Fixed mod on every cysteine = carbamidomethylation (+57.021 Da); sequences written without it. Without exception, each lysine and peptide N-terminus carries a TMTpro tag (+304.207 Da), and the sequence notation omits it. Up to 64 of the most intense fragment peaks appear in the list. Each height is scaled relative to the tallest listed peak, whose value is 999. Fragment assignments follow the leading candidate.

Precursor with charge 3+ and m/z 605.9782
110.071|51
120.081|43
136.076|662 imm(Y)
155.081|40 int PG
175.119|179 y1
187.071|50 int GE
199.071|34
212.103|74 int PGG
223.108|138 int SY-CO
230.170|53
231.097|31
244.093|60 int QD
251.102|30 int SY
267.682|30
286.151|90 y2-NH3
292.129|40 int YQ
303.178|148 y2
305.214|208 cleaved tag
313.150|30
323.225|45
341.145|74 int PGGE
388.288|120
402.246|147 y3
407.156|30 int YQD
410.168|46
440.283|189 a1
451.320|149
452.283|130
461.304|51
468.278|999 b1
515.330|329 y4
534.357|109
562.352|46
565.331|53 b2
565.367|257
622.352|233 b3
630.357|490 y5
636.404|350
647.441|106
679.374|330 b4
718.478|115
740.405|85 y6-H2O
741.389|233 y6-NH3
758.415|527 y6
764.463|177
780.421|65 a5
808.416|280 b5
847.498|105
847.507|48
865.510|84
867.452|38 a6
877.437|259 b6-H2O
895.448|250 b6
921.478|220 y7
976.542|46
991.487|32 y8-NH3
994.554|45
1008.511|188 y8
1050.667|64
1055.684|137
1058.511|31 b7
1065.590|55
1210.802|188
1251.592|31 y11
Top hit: YPGGESYQDLVQR
Probability correct: 0.99
Other possibilities: -
Modifications: only the fixed ones
Calculated monoisotopic mass: 1814.9124 Da
Precursor error: +0.2 ppm
Share of listed intensity explained: 71%
Cleavages seen: 12 of 12
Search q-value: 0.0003
Source protein: 6-phosphofructo-2-kinase/fructose-2,6-bisphosphatase 2 (Pfkfb2, Q9JJH5)
Residues: 363-375
Species: Rattus norvegicus
Precursor neutral mass: 1814.913 Da
Order taken from the database: none

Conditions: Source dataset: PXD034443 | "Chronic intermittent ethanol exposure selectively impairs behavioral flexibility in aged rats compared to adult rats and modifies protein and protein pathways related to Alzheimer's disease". The sample derives from Rattus norvegicus. Experimental condition: material: hippocampus; time: young adult (8 weeks old at start); tmt mix: ethanol gavage and water gavage rats; fraction: 18. The protease used was trypsin. The peptides were measured on Q Exactive HF.